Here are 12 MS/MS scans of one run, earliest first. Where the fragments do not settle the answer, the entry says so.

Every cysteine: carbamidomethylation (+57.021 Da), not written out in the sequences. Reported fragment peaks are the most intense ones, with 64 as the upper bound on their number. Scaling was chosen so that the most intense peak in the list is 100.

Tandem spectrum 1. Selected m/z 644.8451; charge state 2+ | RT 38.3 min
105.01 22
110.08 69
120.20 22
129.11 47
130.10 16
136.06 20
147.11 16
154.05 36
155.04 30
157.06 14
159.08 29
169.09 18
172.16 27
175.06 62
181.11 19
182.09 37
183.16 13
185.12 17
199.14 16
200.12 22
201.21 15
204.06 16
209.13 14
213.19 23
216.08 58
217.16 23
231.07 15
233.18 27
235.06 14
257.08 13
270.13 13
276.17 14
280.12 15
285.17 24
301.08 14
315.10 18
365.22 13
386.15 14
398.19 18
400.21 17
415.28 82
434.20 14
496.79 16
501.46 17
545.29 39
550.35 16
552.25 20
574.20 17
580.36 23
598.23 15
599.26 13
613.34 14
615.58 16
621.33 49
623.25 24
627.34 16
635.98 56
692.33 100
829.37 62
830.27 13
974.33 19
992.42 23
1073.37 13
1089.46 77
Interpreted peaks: 692.33 is y6, 415.28 is y7^2+, 1089.46 is y9, 110.08 is imm(H), 175.06 is y1, 829.37 is y7, 635.98 is precursor-H2O^2+, 621.33 is y5, 545.29 is y9^2+, 182.09 is b2-H2O, 992.42 is y8, 200.12 is b2, 136.06 is imm(Y), 496.79 is y8^2+, 550.35 is y4, 280.12 is b3-NH3, 157.06 is y1-H2O, 257.08 is y2-NH3, 830.27 is y7 isotope
First choice: QAPYHAAYLVR, probability 99%
Chemical formula: C60H89N17O15; Explained intensity: 47%; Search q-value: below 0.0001; Residues the ladder does not order: Q1-A2, Y8-V10

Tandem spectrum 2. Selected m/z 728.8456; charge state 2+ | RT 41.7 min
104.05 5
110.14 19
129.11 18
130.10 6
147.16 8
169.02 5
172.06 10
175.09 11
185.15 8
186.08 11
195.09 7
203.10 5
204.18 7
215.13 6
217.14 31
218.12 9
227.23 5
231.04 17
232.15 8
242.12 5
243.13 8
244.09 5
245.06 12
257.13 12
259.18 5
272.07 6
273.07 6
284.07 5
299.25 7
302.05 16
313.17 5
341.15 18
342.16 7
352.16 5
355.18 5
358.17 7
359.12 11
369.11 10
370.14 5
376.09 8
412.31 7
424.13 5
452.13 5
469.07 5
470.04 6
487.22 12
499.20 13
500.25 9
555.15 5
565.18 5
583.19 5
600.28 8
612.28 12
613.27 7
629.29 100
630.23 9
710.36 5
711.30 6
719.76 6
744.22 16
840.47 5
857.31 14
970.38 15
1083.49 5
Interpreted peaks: 629.29 is y5, 110.14 is imm(H), 341.15 is b4-H2O, 231.04 is b2, 302.05 is b3, 744.22 is y6, 970.38 is y8, 857.31 is y7, 487.22 is b5, 612.28 is y5-NH3, 359.12 is b4, 175.09 is y1, 369.11 is y3, 630.23 is y5 isotope, 600.28 is b6, 232.15 is y2, 470.04 is b5-NH3, 215.13 is y2-NH3, 583.19 is b6-NH3, 284.07 is b3-H2O, 840.47 is y7-NH3, 203.10 is a2, 352.16 is y3-NH3, 469.07 is b5-H2O
First choice: DDAGQIIDPYHGR, probability 99%
Chemical formula: C62H93N19O22; Explained intensity: 52%; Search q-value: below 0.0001; Residues the ladder does not order: P9-Y10

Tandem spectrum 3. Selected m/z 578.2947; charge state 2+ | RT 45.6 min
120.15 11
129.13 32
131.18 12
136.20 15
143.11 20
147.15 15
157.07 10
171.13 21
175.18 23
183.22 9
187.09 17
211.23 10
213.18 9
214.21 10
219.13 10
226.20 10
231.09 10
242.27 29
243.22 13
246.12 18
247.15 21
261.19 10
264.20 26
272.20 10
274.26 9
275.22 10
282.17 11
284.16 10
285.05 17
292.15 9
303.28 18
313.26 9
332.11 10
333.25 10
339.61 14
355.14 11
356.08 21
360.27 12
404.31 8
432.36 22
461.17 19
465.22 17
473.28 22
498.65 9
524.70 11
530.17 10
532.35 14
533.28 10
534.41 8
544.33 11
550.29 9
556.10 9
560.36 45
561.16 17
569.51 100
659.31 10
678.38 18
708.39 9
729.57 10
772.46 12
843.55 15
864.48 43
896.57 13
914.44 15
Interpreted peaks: 569.51 is precursor-H2O^2+, 560.36 is b5-NH3, 864.48 is y7, 264.20 is a2, 175.18 is y1, 432.36 is y3, 461.17 is b4-NH3, 678.38 is y5, 303.28 is y2, 136.20 is imm(Y), 120.15 is imm(F), 332.11 is b3-NH3, 275.22 is b2-NH3, 274.26 is b2-H2O, 292.15 is b2, 404.31 is y6^2+
First choice: QYGEVFEKR, probability 99%
Chemical formula: C52H78N14O16; Explained intensity: 38%; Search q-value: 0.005; Residues the ladder does not order: Q1-Y2, V5-F6

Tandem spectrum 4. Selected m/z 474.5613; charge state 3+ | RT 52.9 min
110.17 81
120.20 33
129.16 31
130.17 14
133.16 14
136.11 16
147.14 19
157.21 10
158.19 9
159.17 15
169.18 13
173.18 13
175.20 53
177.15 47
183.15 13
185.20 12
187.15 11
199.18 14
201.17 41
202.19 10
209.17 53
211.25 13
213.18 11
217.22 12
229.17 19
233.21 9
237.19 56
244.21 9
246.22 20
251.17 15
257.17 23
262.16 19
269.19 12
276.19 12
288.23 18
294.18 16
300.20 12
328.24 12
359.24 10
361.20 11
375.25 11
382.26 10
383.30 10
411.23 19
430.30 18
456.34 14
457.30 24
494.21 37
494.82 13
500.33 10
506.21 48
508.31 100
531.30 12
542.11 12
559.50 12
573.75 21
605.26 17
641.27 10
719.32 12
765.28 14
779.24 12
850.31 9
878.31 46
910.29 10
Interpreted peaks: 508.31 is b9^2+, 110.17 is imm(H), 237.19 is b2, 209.17 is a2, 506.21 is b5, 177.15 is y2, 878.31 is b8, 573.75 is b10^2+, 605.26 is b6, 294.18 is b3, 765.28 is b7, 276.19 is y3, 383.30 is b7^2+
First choice: HVGPDVCLHMVSA, probability 99%
Chemical formula: C60H96N18O18S2; Explained intensity: 39%; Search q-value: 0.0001; Residues the ladder does not order: H1-V2, P4-D5, S12-A13

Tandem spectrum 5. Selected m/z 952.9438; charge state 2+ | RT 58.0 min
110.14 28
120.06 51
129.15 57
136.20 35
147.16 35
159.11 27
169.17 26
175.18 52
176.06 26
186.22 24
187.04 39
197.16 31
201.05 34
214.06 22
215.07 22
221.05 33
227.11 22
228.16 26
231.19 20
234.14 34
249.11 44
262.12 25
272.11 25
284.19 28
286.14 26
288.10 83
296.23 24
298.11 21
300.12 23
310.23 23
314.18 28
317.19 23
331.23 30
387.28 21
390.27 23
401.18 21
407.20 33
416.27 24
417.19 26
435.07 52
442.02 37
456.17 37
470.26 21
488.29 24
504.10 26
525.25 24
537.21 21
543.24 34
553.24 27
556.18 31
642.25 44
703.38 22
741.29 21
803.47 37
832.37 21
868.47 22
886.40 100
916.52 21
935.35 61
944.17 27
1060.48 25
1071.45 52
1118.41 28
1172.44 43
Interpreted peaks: 288.10 is y2, 175.18 is y1, 642.25 is b6-NH3, 803.47 is y7, 1118.41 is y10, 314.18 is b3, 944.17 is precursor-H2O^2+, 159.11 is imm(W), 286.14 is a3, 296.23 is b3-H2O, 416.27 is y3, 916.52 is y8
First choice: [Gln->pyro-Glu]-QAMEDTKSDIGWGSQIR, probability 90%
Chemical formula: C80H125N23O29S; Explained intensity: 20%; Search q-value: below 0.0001; Residues the ladder does not order: Q1-M3, E4-K7, S8-D9, G11-S14

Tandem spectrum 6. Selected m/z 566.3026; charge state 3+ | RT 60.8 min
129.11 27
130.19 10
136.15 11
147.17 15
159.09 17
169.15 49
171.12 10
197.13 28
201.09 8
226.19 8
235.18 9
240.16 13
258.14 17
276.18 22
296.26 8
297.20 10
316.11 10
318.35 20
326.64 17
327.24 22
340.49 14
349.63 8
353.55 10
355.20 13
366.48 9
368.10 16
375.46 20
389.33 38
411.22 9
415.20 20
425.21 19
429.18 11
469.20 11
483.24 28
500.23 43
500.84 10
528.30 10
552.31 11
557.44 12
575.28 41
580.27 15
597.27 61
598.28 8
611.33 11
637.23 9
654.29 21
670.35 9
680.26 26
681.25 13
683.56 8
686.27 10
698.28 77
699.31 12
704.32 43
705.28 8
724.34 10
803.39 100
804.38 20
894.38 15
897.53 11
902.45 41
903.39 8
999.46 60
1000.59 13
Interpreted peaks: 803.39 is y6, 698.28 is b7, 597.27 is b6, 999.46 is y8, 500.23 is y8^2+, 704.32 is y5, 902.45 is y7, 575.28 is y4, 389.33 is y3 or b8-H2O^2+, 483.24 is b5, 129.11 is y1-H2O, 680.26 is b7-H2O, 276.18 is y2, 804.38 is y6 isotope, 258.14 is y2-H2O, 159.09 is imm(W), 368.10 is b4, 147.17 is y1, 894.38 is b9, 580.27 is b6-NH3, 681.25 is b7-H2O isotope, 1000.59 is y8 isotope, 699.31 is b7 isotope, 686.27 is y5-H2O, 297.20 is b3, 349.63 is b7^2+, 705.28 is y5 isotope, 598.28 is b6 isotope, 226.19 is b2, 903.39 is y7 isotope
First choice: KPAADNTPVVEWLEK, probability 99%
Chemical formula: C77H121N19O24; Explained intensity: 64%; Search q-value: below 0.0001; Residues the ladder does not order: K1-P2, W12-L13

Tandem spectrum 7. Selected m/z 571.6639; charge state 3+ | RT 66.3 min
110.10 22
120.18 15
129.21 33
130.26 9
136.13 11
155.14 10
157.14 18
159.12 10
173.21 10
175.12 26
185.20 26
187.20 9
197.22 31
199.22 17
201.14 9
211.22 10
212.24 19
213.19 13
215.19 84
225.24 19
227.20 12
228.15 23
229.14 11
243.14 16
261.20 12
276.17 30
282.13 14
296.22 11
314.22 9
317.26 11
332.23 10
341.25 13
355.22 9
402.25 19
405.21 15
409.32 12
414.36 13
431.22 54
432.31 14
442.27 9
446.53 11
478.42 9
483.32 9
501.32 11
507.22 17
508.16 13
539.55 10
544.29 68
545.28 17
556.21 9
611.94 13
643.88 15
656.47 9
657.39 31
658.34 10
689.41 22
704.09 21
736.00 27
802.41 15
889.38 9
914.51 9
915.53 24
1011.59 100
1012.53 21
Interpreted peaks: 1011.59 is y10, 215.19 is a2, 544.29 is y5, 431.22 is y4, 657.39 is y6, 736.00 is y14^2+, 175.12 is y1, 228.15 is y2-H2O, 1012.53 is y10 isotope, 157.14 is y1-H2O, 545.28 is y5 isotope, 243.14 is b2, 643.88 is y12^2+, 432.31 is y4 isotope, 317.26 is y3, 159.12 is y3^2+, 658.34 is y6 isotope, 914.51 is y9, 314.22 is b3
First choice: EIALM[Oxidation]KPGSLLINAAR, probability 99%
Chemical formula: C75H133N21O22S; Explained intensity: 46%; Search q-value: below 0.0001; Residues the ladder does not order: E1-I2, M5-K6, G8-L10

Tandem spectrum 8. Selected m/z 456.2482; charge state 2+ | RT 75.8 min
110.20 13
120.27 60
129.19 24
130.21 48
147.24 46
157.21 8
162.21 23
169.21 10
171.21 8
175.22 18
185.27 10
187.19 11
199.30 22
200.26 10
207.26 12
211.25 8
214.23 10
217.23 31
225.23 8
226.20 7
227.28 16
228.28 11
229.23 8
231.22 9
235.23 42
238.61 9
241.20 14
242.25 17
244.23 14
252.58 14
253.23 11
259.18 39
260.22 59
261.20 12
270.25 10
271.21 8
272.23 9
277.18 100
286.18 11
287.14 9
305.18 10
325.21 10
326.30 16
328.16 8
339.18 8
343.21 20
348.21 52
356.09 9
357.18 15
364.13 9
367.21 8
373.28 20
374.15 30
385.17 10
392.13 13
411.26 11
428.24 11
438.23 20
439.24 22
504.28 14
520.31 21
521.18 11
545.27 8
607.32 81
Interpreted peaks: 277.18 is b2, 120.27 is imm(F), 260.22 is y2, 147.24 is y1, 259.18 is b2-H2O, 374.15 is b3-H2O, 520.31 is y4, 242.25 is y2-H2O, 392.13 is b3, 364.13 is a3
First choice: [Acetyl]-AYDIFLK, probability 90%
Chemical formula: C45H66N8O12; Explained intensity: 32%; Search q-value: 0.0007; Residues the ladder does not order: A1-Y2, I4-F5

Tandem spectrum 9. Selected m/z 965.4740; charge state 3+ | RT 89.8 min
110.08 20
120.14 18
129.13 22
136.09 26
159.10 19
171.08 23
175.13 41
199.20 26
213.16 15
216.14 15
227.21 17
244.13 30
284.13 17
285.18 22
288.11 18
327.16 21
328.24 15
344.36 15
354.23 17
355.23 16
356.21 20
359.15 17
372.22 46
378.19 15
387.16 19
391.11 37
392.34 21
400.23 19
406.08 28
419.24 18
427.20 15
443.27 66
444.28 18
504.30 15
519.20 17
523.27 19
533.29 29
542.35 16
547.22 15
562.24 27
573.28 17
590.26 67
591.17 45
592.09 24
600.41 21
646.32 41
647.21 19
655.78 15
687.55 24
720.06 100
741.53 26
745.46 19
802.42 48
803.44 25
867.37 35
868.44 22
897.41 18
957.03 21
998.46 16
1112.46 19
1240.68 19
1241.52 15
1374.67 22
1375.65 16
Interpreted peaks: 720.06 is y13^2+, 590.26 is b5, 443.27 is b4, 802.42 is y7, 372.22 is b3, 175.13 is y1, 646.32 is y5, 533.29 is y4, 562.24 is a5, 136.09 is imm(Y), 803.44 is y7 isotope, 600.41 is b11^2+, 110.08 is imm(H), 745.46 is y6, 1240.68 is y11, 1112.46 is b10 or y9, 647.21 is y5 isotope, 897.41 is b8, 444.28 is b4 isotope, 288.11 is y2, 419.24 is y3, 120.14 is imm(F), 354.23 is b3-H2O, 998.46 is b9, 344.36 is b6^2+, 1241.52 is y11 isotope
First choice: AYHAFPPLTNSAGEPTGAM[Oxidation]YGVLNMLR, probability 99%
Chemical formula: C129H196N34O38S2; Explained intensity: 50%; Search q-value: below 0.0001; Residues the ladder does not order: A1-H3, P7-L8, N10-S11, A12-E14, P15-T16, G17-Y20

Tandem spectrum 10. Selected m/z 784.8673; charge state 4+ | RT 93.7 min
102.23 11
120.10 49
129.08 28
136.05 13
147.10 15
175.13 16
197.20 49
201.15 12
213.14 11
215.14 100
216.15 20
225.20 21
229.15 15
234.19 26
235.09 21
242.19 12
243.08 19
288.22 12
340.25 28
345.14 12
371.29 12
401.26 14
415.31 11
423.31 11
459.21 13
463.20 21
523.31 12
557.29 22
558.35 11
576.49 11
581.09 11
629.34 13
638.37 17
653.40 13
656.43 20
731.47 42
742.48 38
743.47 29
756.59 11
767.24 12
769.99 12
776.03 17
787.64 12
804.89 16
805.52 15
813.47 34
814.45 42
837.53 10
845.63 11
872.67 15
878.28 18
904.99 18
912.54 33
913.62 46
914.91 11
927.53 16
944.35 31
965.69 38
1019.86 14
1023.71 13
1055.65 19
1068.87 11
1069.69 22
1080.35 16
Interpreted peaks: 215.14 is a2, 120.10 is imm(F), 731.47 is y13^2+, 965.69 is y26^3+, 129.08 is y1-H2O, 234.19 is y2, 463.20 is y4, 1055.65 is y19^2+, 243.08 is b2, 904.99 is y16^2+, 878.28 is y24^3+, 638.37 is y11^2+, 804.89 is y14^2+, 147.10 is y1, 1019.86 is y18^2+, 787.64 is y21^3+, 345.14 is y3-NH3 or y6^2+, 576.49 is y5, 845.63 is y7, 423.31 is y7^2+
First choice: EIDFGNTHLAETAEM[Oxidation]GEDEADRILTQSK, probability 99%
Chemical formula: C130H206N36O52S; Explained intensity: 38%; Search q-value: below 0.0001; Residues the ladder does not order: E1-I2, D3-F4, G5-T7, H8-L9, E11-T12, A13-E14, G16-E17, D18-D21, R22-I23, T25-Q26

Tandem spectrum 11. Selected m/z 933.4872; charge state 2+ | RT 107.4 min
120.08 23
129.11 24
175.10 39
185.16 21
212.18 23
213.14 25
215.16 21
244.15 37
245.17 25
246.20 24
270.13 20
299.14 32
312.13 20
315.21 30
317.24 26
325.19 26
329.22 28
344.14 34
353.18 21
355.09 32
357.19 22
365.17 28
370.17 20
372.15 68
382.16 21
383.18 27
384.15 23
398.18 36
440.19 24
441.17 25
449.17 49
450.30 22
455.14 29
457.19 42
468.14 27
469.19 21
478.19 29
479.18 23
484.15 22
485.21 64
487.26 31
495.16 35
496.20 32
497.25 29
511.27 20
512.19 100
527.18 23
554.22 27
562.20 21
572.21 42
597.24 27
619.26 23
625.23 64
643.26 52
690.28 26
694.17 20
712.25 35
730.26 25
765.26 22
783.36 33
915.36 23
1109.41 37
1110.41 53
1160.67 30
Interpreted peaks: 457.19 is b4, 175.10 is y1, 344.14 is b3, 120.08 is imm(F)
First choice: MIVLVTGATAGFGECIAR, probability 70%; or VDAALSLTECQPLRHR, probability 10%; or other, probability 20%
The evidence is split between these peptides.

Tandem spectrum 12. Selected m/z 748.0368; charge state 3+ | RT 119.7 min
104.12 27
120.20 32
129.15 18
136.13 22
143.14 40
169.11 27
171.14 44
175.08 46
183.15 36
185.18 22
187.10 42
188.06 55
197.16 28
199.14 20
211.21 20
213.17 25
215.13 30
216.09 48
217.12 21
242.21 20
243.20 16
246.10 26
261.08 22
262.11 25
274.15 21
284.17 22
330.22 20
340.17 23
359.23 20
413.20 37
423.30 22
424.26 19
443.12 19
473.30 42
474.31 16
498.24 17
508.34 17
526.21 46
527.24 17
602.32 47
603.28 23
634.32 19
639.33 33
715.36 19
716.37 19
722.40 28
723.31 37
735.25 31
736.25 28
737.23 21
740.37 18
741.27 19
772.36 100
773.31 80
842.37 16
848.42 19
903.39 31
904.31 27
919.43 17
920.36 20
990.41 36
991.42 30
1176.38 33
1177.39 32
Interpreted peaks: 188.06 is y3^2+, 175.08 is y1, 120.20 is imm(F), 735.25 is y6, 104.12 is imm(M), 262.11 is y2, 261.08 is b2, 634.32 is y5, 848.42 is y7, 919.43 is y8
First choice: MEFSAGLM[Oxidation]PLETALTQMLSR, probability 80%; or M[Oxidation]EFSAGLMPLETALTQMLSR, probability 10%
The peaks do not settle the modification site.

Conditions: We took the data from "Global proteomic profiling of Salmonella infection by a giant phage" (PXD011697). Sample organism: Salmonella phage SPN3US. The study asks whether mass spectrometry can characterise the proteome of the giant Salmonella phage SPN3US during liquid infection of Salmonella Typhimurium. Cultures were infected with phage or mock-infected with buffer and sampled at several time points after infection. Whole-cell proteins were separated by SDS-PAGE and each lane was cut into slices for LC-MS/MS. The sample: material: cells; medium: M9CA medium with glucose. Digestion of the proteins employed trypsin. Mass spectrometer: Orbitrap Fusion Lumos. Expect fragment mass errors of up to 0.5 m/z.